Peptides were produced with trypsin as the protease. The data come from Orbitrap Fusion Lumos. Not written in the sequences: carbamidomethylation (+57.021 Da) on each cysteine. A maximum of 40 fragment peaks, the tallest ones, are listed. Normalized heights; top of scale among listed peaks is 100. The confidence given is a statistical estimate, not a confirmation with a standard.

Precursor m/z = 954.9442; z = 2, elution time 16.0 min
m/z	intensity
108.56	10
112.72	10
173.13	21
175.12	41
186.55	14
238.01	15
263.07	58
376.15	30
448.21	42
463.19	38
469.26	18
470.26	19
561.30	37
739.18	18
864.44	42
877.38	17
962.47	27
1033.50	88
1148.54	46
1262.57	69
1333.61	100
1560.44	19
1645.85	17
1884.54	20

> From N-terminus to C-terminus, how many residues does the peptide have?
Residues: 17.

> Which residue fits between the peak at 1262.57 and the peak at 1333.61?
The gap is 71.04, which matches alanine (A), residue mass 71.04.

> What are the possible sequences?
SLM[Oxidation]DLANDACQLLSGER (near certain, 99%)

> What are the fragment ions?
a_2 = 173.13, y_1 = 175.12, int. M[Oxidation]D = 263.07, int. LM[Oxidation]D = 376.15, y_4 = 448.21, b_4 = 463.19, y_5 = 561.30, y_8 = 962.47, y_9 = 1033.50, y_10 = 1148.54, y_11 = 1262.57, y_12 = 1333.61

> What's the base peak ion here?
That's y_12 at m/z 1333.61, in other words the last 12 residues (ANDACQLLSGER), charge 1+.

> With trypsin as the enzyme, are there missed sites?
None were missed.

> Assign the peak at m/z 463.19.
m/z 463.19: b_4, the first 4 residues (SLMD), charge 1+.

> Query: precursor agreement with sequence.
Taking 954.9431 as the calculated m/z, the error equals +1.1 ppm.